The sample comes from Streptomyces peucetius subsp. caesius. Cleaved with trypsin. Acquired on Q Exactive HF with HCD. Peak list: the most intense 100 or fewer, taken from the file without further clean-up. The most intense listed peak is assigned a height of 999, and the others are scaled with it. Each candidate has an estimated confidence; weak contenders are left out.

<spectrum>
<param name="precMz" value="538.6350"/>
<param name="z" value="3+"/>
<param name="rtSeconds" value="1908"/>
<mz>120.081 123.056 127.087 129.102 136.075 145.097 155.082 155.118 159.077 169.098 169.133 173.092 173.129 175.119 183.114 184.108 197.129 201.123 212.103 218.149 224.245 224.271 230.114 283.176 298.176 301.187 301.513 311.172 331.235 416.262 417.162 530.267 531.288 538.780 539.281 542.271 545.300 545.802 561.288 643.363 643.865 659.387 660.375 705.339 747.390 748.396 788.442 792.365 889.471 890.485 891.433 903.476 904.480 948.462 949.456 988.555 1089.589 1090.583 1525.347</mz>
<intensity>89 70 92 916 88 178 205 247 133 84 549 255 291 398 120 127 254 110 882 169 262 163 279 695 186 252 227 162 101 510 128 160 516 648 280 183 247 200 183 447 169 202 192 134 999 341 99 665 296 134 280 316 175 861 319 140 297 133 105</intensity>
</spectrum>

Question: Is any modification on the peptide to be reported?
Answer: Modifications to report: none.

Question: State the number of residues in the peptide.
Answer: The peptide has 16 residues.

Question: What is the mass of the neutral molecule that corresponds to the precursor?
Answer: Applying (m/z − 1.00728) × 3 yields 1612.883 Da.

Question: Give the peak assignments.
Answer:
  175.119 y_1
  212.103 b_3-H2O
  230.114 b_3
  298.176 int. TVP
  311.172 b_4-H2O
  416.262 y_4
  531.288 y_5
  545.300 y_10++
  545.802 y_10++ isotope
  643.363 y_12++
  643.865 y_12++ isotope
  659.387 y_6
  788.442 y_7
  889.471 y_8
  988.555 y_9
  1089.589 y_10

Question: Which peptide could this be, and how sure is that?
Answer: AGTVPVTVTEKDGALR (99%)
Further peaks fit a co-eluting peptide: KGVSYYGFR (2+), giving y_4 542.271, y_5 705.339, y_6 792.365, y_7 891.433, y_8 948.462